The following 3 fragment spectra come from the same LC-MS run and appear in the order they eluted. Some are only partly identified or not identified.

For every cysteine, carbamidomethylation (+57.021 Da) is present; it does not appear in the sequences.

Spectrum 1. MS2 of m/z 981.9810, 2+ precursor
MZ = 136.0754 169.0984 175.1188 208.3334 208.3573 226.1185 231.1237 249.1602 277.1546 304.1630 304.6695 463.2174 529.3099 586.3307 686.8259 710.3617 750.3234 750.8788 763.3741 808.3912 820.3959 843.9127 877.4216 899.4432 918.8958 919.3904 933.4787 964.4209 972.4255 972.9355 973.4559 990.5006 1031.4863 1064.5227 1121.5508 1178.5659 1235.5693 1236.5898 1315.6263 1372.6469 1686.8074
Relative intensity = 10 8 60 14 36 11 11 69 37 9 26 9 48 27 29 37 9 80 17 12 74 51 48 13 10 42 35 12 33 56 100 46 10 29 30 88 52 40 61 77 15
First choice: no peptide assigned

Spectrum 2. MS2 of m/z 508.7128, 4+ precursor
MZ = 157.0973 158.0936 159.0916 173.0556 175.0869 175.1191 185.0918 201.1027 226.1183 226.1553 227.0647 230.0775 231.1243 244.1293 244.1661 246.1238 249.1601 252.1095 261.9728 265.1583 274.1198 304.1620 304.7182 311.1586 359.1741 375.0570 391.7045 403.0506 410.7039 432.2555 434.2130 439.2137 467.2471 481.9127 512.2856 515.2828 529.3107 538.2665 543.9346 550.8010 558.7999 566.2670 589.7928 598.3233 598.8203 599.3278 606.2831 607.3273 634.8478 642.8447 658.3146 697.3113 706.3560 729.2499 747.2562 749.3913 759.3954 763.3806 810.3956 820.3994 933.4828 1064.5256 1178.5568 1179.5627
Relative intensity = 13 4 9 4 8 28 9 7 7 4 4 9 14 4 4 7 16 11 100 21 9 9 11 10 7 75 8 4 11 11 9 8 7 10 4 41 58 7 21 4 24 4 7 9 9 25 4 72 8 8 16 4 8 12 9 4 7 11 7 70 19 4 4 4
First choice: no reliable match

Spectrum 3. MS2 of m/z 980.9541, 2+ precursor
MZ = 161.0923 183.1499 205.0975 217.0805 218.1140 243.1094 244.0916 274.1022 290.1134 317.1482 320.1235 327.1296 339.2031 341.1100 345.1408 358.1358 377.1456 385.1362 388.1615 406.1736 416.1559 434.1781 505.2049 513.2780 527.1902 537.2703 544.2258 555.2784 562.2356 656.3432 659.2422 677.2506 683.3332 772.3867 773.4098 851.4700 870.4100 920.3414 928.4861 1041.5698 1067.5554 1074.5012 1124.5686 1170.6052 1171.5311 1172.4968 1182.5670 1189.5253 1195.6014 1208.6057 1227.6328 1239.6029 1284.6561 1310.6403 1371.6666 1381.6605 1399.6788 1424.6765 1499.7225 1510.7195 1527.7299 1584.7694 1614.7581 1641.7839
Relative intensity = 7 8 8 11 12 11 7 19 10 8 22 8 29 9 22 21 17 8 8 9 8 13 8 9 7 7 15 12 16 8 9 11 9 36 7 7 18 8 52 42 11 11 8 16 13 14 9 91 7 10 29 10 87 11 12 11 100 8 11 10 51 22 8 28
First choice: no peptide assigned

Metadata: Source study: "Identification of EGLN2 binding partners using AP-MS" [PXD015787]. The sample material stems from Homo sapiens. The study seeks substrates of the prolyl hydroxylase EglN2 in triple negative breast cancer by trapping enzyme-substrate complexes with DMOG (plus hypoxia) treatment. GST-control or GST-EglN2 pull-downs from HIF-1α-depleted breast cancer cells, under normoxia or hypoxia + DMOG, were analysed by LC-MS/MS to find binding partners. Digested with trypsin. Acquired on Q Exactive with HCD.